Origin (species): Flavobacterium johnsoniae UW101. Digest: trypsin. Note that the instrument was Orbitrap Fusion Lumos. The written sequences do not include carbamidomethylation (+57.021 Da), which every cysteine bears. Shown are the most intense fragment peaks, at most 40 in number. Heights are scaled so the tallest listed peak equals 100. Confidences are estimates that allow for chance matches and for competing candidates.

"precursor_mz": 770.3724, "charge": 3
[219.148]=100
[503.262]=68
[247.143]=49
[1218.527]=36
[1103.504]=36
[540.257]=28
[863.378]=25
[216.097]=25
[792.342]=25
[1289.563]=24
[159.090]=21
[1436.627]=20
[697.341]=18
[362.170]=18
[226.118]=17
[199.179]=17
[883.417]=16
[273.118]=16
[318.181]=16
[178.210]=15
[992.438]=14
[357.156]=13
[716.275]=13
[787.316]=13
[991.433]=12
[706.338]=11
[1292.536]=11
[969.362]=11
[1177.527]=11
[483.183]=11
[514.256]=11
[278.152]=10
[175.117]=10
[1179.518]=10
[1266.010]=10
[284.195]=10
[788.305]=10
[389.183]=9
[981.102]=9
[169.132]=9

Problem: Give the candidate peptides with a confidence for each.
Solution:
1) FVASGQLGIFAN(+0.98)GYWGHPQMK, probability 99%

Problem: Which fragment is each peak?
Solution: 159.090 (imm W); 216.097 (int(ASG)); 219.148 (a2); 226.118 (int(PQ)); 247.143 (b2); 273.118 (int(SGQ)); 278.152 (y2); 284.195 (int(LGI)); 318.181 (b3); 357.156 (int(PQM)); 389.183 (y3-NH3); 503.262 (y4); 697.341 (y6); 883.417 (y7); 1103.504 (y9); 1218.527 (y10); 1289.563 (y11); 1436.627 (y12)

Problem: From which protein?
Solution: Nickel-dependent hydrogenase, large subunit (Fjoh_3907, A5FD05), residues 158 to 178.

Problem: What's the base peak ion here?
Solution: What appears at m/z 219.148 is a2, namely the first 2 residues (FV), charge 1+, minus CO.

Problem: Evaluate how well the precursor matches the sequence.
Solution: The calculated m/z equals 770.3772; accordingly, the error equals -6.3 ppm.